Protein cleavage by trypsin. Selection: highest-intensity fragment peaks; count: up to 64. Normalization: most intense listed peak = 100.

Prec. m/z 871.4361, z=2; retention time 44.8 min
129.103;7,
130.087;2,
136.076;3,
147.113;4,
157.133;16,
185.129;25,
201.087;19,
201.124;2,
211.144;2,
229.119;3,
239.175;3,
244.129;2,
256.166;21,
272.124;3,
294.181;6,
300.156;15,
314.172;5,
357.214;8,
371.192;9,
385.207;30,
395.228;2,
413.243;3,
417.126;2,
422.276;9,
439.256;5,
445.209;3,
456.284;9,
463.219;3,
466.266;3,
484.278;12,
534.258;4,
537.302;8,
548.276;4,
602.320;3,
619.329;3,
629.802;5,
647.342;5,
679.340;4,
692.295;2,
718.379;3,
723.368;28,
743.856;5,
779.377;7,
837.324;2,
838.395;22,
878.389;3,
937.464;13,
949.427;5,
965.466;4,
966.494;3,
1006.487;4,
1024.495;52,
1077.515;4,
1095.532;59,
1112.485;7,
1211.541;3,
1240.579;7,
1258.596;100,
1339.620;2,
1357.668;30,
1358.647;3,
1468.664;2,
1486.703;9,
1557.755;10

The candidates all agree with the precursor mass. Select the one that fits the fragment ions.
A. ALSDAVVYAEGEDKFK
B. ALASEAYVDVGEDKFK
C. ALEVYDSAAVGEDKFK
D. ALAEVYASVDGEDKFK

Selected: D, ALAEVYASVDGEDKFK. Count the b and y ions that match: 8 for A, 12 for B, 10 for C and 24 for D.

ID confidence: almost certain, 99%
Ion assignments: y1 147.113 | y2 294.181 | y3 422.276 | y4 537.302 | y6 723.368 | y7 838.395 | y8 937.464 | y9 1024.495 | y10 1095.532 | y10(2+) 548.276 | y11 1258.596 | y11(2+) 629.802 | y12 1357.668 | y12(2+) 679.340 | y13 1486.703 | y13(2+) 743.856 | y14 1557.755 | y14(2+) 779.377 | b2 185.129 | b3 256.166 | b4 385.207 | b5 484.278 | b6 647.342 | b7 718.379 | y1-H2O 129.103 | y1-NH3 130.087 | y9-H2O 1006.487 | y10-H2O 1077.515 | y11-H2O 1240.579 | b5-H2O 466.266 | a2 157.133 | a4 357.214 | a5 456.284 | AE internal 201.087 | EV-CO internal 201.124 | EV internal 229.119 | DK internal 244.129 | VDG internal 272.124 | AEV internal 300.156 | LAE internal 314.172 | LAEV internal 413.243 | DGED internal 417.126 | AEVY internal 463.219 | Y immonium 136.076